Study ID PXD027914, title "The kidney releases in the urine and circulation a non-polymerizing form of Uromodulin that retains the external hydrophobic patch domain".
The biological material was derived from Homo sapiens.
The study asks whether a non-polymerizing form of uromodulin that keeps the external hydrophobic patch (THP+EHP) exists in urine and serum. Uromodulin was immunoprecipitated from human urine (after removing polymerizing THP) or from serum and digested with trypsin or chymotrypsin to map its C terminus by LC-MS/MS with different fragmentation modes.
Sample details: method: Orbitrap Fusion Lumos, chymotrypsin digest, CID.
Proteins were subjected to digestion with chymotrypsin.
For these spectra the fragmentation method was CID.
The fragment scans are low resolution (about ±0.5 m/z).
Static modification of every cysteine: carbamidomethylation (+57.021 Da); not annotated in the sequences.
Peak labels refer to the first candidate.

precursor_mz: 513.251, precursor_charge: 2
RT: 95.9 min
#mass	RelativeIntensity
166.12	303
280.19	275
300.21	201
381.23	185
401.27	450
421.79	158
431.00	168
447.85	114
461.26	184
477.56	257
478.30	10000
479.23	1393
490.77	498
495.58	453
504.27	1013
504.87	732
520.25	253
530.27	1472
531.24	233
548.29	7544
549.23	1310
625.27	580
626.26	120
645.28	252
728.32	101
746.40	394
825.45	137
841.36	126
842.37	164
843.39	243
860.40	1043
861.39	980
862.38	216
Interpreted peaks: 166.12 y1 +F, 280.19 y2 +N, 381.23 y3 +T, 478.30 y4 +P, 625.27 y5 +F, 300.21 b3 +LAD, 401.27 b4 +T, 548.29 b5 +F, 645.28 b6 +P, 746.40 b7 +T, 860.40 b8 +N, 530.27 b5-H2O, 843.39 b8-NH3, 520.25 a5, 504.27 p-H2O^2+, 479.23 y4 iso1, 531.24 b5-H2O iso1, 549.23 b5 iso1, 626.26 y5 iso1
Leading candidate: LADTFPTNF 99%
Mods: none
Monoisotopic mass: 1024.4866 Da
Share of listed intensity explained: 86%
Backbone bonds with an ion: 6 of 8
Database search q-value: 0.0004
Observed mass: 1024.487 Da